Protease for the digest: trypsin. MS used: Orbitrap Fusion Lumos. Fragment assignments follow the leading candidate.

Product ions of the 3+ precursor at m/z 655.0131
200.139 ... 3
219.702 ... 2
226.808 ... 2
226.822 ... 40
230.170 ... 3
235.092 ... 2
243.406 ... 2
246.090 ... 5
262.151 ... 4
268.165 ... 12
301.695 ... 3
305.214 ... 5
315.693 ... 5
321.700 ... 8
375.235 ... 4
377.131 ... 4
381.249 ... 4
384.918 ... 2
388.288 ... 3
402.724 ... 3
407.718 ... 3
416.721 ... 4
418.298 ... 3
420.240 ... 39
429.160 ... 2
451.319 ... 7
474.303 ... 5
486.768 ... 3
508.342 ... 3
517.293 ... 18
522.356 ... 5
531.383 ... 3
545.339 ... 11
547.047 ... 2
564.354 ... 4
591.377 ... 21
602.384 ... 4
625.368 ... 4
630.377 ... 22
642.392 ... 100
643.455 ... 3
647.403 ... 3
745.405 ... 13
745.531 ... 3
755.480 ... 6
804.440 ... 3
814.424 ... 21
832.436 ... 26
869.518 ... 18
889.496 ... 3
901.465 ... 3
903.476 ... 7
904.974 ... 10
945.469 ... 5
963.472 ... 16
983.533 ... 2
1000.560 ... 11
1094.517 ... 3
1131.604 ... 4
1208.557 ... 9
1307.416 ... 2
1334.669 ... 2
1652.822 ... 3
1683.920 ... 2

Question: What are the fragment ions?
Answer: {"y2+ +SR": 262.15, "y3+ +L": 375.24, "y4+ +V": 474.30, "y5+ +A": 545.34, "y6+ +P": 642.39, "y6++": 321.70, "y7+ +I": 755.48, "y8+ +N": 869.52, "y9+ +M": 1000.56, "y10+ +M": 1131.60, "b1+ +(+304.21)-D": 420.24, "b2+ +P": 517.29, "b3+ +L": 630.38, "b4+ +N(+0.98)": 745.41, "b5+ +S": 832.44, "b6+ +M": 963.47, "b7+ +M": 1094.52, "b8+ +N": 1208.56, "y6-NH3+": 625.37, "y9-NH3+": 983.53, "b5-H2O+": 814.42, "b6-H2O+": 945.47, "a3+": 602.38, "a5+": 804.44, "int. MN": 246.09, "int. PAV": 268.17, "int. MMN": 377.13, "int. IPAV": 381.25, "cleaved tag": 305.21}

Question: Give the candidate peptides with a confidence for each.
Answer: (+304.21)-DPLN(+0.98)SMMNIPAVLSR - confident

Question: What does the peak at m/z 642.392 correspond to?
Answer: The m/z 642.392 peak is y6+, meaning the last 6 residues (PAVLSR), charge 1+.

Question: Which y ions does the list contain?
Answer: y2, y3, y4, y5, y6, y7, y8, y9 and y10.

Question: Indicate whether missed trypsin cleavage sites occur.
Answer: Zero.